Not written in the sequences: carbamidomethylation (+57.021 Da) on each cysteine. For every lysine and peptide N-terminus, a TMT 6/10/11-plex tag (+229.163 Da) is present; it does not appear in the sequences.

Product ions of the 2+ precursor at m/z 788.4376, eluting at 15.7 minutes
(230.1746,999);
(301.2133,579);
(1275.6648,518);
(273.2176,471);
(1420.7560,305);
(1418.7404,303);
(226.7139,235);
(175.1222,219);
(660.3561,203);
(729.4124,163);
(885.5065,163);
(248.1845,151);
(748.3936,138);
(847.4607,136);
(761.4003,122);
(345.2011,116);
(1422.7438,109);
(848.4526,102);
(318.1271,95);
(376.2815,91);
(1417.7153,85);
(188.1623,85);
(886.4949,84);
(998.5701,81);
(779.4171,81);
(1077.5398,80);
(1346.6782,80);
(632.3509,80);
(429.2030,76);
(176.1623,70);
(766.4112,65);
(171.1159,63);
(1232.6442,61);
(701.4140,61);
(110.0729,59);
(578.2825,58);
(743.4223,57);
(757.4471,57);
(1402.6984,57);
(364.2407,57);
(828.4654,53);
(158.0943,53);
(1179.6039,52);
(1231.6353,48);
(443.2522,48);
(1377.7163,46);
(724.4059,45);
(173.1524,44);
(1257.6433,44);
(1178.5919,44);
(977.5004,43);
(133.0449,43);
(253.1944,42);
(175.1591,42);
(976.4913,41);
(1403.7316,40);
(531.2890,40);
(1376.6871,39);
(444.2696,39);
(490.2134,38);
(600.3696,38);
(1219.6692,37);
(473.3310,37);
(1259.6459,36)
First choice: APTTEVGLATACR
Match probability: 99%
Formula: C63[13C]4H115N18[15N]O22S
Monoisotopic mass: 1574.8289 Da
Mass error: +20.1 ppm
Neutral mass: 1574.861 Da
Assigned peaks:
- immonium C(cam), 133.0449
- y1-NH3, 158.0943
- int. GL, 171.1159
- y1, 175.1222
- tag ion, 230.1746
- a1, 273.2176
- b1, 301.2133
- y2-NH3, 318.1271
- int. PTTE, 429.2030
- y4-NH3, 490.2134
- y5, 578.2825
- b4, 600.3696
- a5, 701.4140
- b5, 729.4124
- y7, 748.3936
- precursor-H2O(2+), 779.4171
- b6, 828.4654
- y8, 847.4607
- y8 isotope, 848.4526
- b7, 885.5065
- b7 isotope, 886.4949
- y9, 976.4913
- y9 isotope, 977.5004
- b8, 998.5701
- y10, 1077.5398
- y11, 1178.5919
- y11 isotope, 1179.6039
- y12-H2O, 1257.6433
- y12, 1275.6648

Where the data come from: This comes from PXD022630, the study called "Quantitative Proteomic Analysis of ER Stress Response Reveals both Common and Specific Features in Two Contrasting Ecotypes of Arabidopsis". The sample is from Arabidopsis thaliana. Sample details: material: whole seedlings. enzyme=trypsin. Instrument and fragmentation method: Q Exactive, HCD.